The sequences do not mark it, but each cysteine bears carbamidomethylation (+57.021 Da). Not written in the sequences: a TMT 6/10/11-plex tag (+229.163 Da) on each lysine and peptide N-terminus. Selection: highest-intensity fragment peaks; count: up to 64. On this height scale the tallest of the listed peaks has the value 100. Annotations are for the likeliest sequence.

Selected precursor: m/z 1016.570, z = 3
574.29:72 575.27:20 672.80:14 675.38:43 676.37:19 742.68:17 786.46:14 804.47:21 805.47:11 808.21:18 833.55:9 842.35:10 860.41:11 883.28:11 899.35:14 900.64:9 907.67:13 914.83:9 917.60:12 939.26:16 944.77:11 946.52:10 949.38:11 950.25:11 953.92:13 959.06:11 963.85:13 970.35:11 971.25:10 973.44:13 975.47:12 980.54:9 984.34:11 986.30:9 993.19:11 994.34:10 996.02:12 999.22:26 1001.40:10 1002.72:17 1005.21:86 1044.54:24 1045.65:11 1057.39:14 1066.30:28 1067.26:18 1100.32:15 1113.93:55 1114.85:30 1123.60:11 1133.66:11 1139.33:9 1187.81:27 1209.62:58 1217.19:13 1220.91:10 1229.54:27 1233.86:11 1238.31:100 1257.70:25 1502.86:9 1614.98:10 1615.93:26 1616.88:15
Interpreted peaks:
574.29  y3 +PTK
675.38  y4 +T
804.47  y5 +E
917.60  y6 +L
1002.72  y17^2+
1044.54  b8
1614.98  b14
808.21  b14^2+
1066.30  b19^2+
786.46  y5-H2O
1113.93  b20-H2O^2+
575.27  y3 isotope
676.37  y4 isotope
805.47  y5 isotope
1045.65  b8 isotope
Proposed peptide: FGGIDILVNNASAISLTNTLETPTK (prob. 0.90)
Monoisotopic mass: 3046.6956 Da
Explained intensity: 30%
Species: Rattus norvegicus

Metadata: The sample under study is from Rattus norvegicus. Conditions of this sample: strain: Han Wistar (RjHan:WI); time: 12 weeks on diet; diet: CDAA and CSAA animals mixed in one TMT plex. Peptides were produced with trypsin as the protease. Measured on Orbitrap Fusion Lumos (CID). Fragment tolerance: 0.5 m/z.